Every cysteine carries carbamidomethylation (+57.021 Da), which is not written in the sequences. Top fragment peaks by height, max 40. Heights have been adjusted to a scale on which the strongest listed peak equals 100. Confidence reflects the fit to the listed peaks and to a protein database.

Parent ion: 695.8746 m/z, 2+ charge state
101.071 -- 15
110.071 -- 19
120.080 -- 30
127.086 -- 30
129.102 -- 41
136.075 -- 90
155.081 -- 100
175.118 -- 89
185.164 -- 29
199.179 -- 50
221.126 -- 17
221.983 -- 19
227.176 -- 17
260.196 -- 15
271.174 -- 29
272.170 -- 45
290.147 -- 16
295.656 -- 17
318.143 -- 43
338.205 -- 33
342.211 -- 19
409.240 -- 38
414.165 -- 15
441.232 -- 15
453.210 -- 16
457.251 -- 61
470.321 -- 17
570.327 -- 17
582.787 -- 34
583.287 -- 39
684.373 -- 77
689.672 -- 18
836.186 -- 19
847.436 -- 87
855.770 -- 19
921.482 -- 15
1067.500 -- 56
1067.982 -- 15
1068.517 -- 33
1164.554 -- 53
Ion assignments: 175.118 = y1, 272.170 = y2, 457.251 = y4, 570.327 = y5, 684.373 = y6, 847.436 = y7, 1164.554 = y10, 582.787 = y10(2+), 227.176 = b2, 199.179 = a2, 127.086 = int PG-CO, 155.081 = int PG, 318.143 = int PGY, 101.071 = immonium Q, 136.075 = immonium Y, 583.287 = y10(2+)+i
Shortlist:
#1 LLPGYYNLGQPR - 0.99
Modifications: none
Molecular formula: C65H99N17O17
Calculated mass: 1389.7405 Da
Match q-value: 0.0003
Residues whose order the peaks leave open: P3-Y5, G9-Q10

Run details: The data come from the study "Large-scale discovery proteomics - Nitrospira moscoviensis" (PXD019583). The sample comes from Nitrospira moscoviensis. The sample: run type: fraction series; strain: M-1; genome: NZ_CP011801.1; material: cells; medium: NOB mineral salts medium with nitrite; setting: membrane bioreactor, steady state; extract: soluble protein fraction, high pH reversed-phase fractionated; fraction: high pH fraction 5. Cleaved with trypsin. Run on Q Exactive.